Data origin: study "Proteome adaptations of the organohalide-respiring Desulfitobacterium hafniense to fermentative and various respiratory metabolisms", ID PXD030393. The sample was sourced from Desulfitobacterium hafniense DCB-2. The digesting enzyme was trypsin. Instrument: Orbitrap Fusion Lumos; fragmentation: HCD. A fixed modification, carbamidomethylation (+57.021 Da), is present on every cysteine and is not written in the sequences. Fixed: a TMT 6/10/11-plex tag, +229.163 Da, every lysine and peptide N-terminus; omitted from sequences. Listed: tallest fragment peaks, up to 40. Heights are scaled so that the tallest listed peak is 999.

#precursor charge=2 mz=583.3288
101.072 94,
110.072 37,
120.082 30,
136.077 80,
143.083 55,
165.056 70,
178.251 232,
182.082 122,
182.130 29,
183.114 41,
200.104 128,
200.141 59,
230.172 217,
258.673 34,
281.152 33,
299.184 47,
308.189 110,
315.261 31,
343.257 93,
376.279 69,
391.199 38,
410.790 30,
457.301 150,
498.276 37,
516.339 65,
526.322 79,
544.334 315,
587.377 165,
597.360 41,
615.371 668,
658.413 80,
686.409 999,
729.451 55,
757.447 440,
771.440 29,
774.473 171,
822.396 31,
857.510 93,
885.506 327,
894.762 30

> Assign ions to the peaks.
182.082 is y1; 281.152 is y2; 343.257 is b1; 457.301 is b2; 544.334 is b3; 615.371 is b4; 686.409 is b5; 757.447 is b6; 885.506 is b7; 391.199 is y3-H2O; 526.322 is b3-H2O; 597.360 is b4-H2O; 315.261 is a1; 516.339 is a3; 587.377 is a4; 658.413 is a5; 729.451 is a6; 857.510 is a7; 143.083 is internal AA; 200.104 is internal AQ; 101.072 is imm(Q); 136.077 is imm(Y); 230.172 is cleaved tag

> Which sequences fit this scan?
{"LNSAAAQVY": "99%"}

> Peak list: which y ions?
y1 and y2.